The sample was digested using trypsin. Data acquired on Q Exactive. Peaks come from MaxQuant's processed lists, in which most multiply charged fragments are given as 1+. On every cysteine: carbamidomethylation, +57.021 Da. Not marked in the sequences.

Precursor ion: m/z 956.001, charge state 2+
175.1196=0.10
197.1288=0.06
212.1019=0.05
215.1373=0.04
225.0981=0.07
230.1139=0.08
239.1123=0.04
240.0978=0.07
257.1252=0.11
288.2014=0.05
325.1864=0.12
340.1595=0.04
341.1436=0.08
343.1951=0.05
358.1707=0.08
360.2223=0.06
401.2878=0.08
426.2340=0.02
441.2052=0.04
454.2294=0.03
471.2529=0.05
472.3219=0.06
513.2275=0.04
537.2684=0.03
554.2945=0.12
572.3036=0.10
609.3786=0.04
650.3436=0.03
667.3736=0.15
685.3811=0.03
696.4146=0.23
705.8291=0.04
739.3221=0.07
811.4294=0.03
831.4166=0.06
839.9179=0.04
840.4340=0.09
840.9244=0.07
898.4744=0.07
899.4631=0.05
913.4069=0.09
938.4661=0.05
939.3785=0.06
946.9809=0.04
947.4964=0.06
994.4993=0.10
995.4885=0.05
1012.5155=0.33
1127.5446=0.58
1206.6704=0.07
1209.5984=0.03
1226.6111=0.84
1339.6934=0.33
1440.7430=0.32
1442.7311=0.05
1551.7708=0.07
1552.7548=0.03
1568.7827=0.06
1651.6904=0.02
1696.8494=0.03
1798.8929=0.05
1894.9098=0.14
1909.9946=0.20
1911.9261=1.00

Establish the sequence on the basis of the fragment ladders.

The precursor has m/z 956.001 and charge 2+, which gives a neutral mass of 1909.987 Da.

y ladder, read from the C-terminal end, beginning with water plus a proton (19.018):
y1 175.1196: +156.1018 = R
y2 288.2014: +113.0818 = L/I
y3 401.2878: +113.0864 = L/I
y4 472.3219: +71.0341 = A
y5 609.3786: +137.0567 = H
y6 696.4146: +87.0360 = S
y7 811.4294: +115.0148 = D
y8 898.4744: +87.0450 = S
y9 1012.5155: +114.0411 = N
y10 1127.5446: +115.0291 = D
y11 1226.6111: +99.0665 = V
y12 1339.6934: +113.0823 = L/I
y13 1440.7430: +101.0496 = T
y14 1568.7827: +128.0397 = Q
y15 1696.8494: +128.0667 = Q
Difference between MH+ and the last y ion: 214.15 = possibly L/I + T (order not shown)

The b ions, taken from the N-terminus, build up from a proton (1.007):
b2 215.1373: +214.1300 = possibly L/I + T (order not shown)
b3 343.1951: +128.0578 = Q
b4 471.2529: +128.0578 = Q
b5 572.3036: +101.0507 = T
b6 685.3811: +113.0775 = L/I

These singly charged ions give only part of the sequence: (214.1300 Da)QQTLVDNSDSHALLR. Mass does not tell L from I, so L stands for either.

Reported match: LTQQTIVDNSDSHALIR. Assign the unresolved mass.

214.1300 = LT (calculated 214.132)
Total: 1909.986 Da calculated, 1909.987 Da from the precursor.

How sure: probable
Runners-up: ITQQTIVDNSDSHALIR (outside chance)
Ion assignments (best match):
ion	m/z
y1+	175.1196
y2+	288.2014
y3+	401.2878
y4+	472.3219
y5+	609.3786
y6+	696.4146
y7+	811.4294
y8+	898.4744
y9+	1012.5155
y10+	1127.5446
y11+	1226.6111
y12+	1339.6934
y13+	1440.7430
y14+	1568.7827
y15+	1696.8494
y16++	899.4631
b2+	215.1373
b3+	343.1951
b4+	471.2529
b5+	572.3036
b6+	685.3811
y9-H2O+	994.4993
y9-NH3+	995.4885
y11-NH3+	1209.5984
y14-NH3+	1551.7708
y15-H2O++	839.9179
y15-NH3++	840.4340
b2-H2O+	197.1288
b3-H2O+	325.1864
b4-NH3+	454.2294
b5-H2O+	554.2945
b6-H2O+	667.3736
p-H2O++	946.9809
p-NH3++	947.4964
int TQ-H2O	212.1019
int SH	225.0981
int TQ	230.1139
int QQ	257.1252
int TQQ-H2O	340.1595
int TQQ	358.1707